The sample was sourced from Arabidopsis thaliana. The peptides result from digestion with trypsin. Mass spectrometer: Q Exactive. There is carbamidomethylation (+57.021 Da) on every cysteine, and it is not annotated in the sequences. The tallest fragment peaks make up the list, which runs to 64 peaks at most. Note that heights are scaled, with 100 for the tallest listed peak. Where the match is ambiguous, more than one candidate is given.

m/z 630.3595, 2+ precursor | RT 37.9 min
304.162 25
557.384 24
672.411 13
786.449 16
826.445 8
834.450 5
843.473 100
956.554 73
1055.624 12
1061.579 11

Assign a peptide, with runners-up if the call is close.
1. GFVLGNDGVLLR [99%]

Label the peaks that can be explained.
m/z 304.162: b3
m/z 557.384: y5
m/z 672.411: y6
m/z 786.449: y7
m/z 826.445: y8-NH3
m/z 843.473: y8
m/z 956.554: y9
m/z 1055.624: y10